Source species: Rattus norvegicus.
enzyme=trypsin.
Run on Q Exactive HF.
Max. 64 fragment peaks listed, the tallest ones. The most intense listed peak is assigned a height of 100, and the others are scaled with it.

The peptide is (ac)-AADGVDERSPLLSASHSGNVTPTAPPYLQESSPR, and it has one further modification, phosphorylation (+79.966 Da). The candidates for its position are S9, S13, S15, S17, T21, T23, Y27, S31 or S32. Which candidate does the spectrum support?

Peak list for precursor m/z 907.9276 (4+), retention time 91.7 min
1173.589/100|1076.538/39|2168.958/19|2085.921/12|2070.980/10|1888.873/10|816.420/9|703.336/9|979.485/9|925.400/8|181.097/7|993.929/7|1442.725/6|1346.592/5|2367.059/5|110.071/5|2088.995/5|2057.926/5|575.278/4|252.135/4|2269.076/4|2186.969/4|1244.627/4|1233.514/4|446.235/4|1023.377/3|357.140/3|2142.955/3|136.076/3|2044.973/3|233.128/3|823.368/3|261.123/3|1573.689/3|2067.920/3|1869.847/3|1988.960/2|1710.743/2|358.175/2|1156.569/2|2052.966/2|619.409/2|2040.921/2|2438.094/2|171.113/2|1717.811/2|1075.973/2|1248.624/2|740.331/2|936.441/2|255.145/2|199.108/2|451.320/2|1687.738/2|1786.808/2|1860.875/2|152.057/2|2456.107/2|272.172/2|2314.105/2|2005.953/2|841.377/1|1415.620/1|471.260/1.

The ion evidence from b9+ at 1023.377, b11+ at 1233.514 and b12+ at 1346.592 matches a modified S9 and not a modification on S13. Checked against b9+ at 1023.377, b11+ at 1233.514 and b12+ at 1346.592: S9 fits, no fit for S15. The fragment evidence, b9+ at 1023.377, b11+ at 1233.514 and b12+ at 1346.592, agrees with S9 but not with S17. The site is S9: (ac)-AADGVDERS(ph)PLLSASHSGNVTPTAPPYLQESSPR.

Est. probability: 99%
Assigned peaks:
110.07 immonium H
136.08 immonium Y
171.11 int(TP-CO)
181.10 int(TP-H2O)
199.11 int(TP)
233.13 int(PY-CO)
255.15 y2-NH3+
261.12 int(PY)
272.17 y2+
357.14 b4+
358.18 int(PPY)
446.24 y4+
471.26 int(PPYL)
575.28 y5+
703.34 y6+
816.42 y7+
925.40 b9-H3PO4+
979.49 y8+
993.93 b19++
1023.38 b9+
1076.54 y9+
1156.57 y10-NH3+
1173.59 y10+
1233.51 b11+
1244.63 y11+
1248.62 b12-H3PO4+
1346.59 b12+
1415.62 b13-H2O+
1442.73 y13+
1573.69 b15-H2O+
1710.74 b16-H2O+
1717.81 b17-H3PO4+
1888.87 b19-H3PO4+
2057.93 a20+
2067.92 b20-H2O+
2085.92 b20+
2089.00 b21-H3PO4+
2168.96 b21-H2O+
2186.97 b21+
2367.06 b23-H2O+
2438.09 b24-H2O+
2456.11 b24+